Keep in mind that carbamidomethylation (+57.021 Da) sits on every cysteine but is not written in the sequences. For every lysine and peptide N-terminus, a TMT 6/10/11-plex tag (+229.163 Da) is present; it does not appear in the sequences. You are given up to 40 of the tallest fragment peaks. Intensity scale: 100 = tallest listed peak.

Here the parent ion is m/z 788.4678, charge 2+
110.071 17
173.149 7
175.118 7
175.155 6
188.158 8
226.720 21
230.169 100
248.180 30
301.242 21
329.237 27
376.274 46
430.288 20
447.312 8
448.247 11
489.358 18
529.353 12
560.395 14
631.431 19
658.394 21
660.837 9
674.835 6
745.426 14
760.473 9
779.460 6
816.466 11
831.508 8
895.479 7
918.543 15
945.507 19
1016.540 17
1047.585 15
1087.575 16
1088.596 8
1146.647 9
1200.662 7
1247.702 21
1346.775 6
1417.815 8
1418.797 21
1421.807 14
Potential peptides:
1) VTVESAEAALK (0.99)
Modifications: only the fixed ones | Monoisotopic mass: 1574.9285 Da | Explained intensity: 72% | Bond coverage: 10 of 10 | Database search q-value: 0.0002
Annotated peaks: 376.274 [y1]; 489.358 [y2]; 560.395 [y3]; 631.431 [y4]; 760.473 [y5]; 831.508 [y6]; 918.543 [y7]; 1047.585 [y8]; 1146.647 [y9]; 1247.702 [y10]; 329.237 [b1]; 430.288 [b2]; 529.353 [b3]; 658.394 [b4]; 745.426 [b5]; 816.466 [b6]; 945.507 [b7]; 1016.540 [b8]; 1087.575 [b9]; 1200.662 [b10]; 301.242 [a1]; 779.460 [precursor-18^2]; 230.169 [cleaved tag]; 1088.596 [b9 isotope]

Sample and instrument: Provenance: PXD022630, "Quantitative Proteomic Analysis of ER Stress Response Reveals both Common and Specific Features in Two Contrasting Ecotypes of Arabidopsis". Source species: Arabidopsis thaliana. Whole 9-day-old seedlings treated 12 h with 5 µg/mL tunicamycin or untreated; urea lysis, TCA precipitation, trypsin digestion, TMT labelling, high-pH reverse-phase fractionation, nanoLC-MS/MS on Q Exactive Plus. Sample conditions: material: whole seedlings. Proteolysis: trypsin. Spectra were acquired by HCD fragmentation.